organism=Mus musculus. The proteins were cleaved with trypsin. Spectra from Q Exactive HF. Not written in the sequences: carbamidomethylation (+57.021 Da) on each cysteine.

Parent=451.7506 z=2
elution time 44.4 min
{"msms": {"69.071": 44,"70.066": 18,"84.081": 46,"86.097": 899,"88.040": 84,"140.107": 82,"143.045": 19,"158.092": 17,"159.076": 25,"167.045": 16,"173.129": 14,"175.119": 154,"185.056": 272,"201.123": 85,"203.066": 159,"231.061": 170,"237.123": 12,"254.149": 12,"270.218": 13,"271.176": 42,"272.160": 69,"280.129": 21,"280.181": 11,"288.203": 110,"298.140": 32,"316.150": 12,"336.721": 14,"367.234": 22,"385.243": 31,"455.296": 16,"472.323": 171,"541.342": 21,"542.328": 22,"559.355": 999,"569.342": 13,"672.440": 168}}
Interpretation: DDISK[Propionyl]LR
How sure: probable, 90%
Close rivals: none close
Chemical formula: C38H67N11O14
Calculated mass: 901.4869 Da
Precursor error: -0.3 ppm
Cleavages seen: 5 of 6
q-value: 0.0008
Measured neutral mass: 901.487 Da
Fragment assignments: {"y1+": 175.119, "y2+": 288.203, "y3+": 472.323, "y4+": 559.355, "y4++": 280.181, "y5+": 672.440, "y5++": 336.721, "b2+": 231.061, "y1-NH3+": 158.092, "y2-NH3+": 271.176, "y3-NH3+": 455.296, "y4-H2O+": 541.342, "y4-NH3+": 542.328, "a1+": 88.040, "a2+": 203.066, "a3+": 316.150, "internal IS-CO": 173.129, "internal IS": 201.123, "internal SK[Propionyl]-H2O": 254.149, "internal SK[Propionyl]": 272.160, "internal ISK[Propionyl]-H2O": 367.234, "internal ISK[Propionyl]": 385.243, "imm. L/I": 86.097}